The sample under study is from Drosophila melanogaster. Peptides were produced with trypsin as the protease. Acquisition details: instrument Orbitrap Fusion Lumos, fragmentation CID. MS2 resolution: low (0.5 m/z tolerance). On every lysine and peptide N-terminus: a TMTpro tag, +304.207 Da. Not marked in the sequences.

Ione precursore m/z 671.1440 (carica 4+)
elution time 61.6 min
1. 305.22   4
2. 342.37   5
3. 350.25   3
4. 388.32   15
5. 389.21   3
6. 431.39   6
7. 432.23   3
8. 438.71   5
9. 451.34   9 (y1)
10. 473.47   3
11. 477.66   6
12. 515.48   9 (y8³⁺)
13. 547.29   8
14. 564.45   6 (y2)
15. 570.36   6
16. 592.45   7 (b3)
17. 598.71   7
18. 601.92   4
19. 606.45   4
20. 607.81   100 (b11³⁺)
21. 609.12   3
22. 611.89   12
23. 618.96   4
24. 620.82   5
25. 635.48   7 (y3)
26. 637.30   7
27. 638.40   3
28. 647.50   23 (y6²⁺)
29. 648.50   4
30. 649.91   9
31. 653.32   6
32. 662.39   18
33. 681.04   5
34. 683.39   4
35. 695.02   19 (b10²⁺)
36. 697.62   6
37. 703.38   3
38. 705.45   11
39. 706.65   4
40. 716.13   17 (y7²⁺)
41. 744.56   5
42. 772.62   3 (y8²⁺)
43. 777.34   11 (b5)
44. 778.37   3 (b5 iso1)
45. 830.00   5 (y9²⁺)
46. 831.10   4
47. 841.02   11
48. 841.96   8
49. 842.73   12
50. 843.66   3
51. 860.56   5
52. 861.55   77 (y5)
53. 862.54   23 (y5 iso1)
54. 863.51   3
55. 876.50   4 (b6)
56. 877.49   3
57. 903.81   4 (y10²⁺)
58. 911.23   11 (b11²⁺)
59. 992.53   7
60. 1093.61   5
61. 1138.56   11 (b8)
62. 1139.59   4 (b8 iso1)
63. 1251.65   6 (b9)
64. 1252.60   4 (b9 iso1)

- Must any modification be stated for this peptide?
  None to report.

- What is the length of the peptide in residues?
  16 residues in total.

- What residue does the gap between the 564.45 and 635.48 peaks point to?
  The spacing comes out at 71.03. That corresponds to alanine (A), residue mass 71.04.

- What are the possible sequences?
  TADGQVFDLHKPEAIK [almost certain]

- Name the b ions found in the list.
  b3, b5, b6, b8, b9, b10 and b11.

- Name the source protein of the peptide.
  Larval serum protein 1 gamma chain (Lsp1gamma, P11997), residues 408 to 423.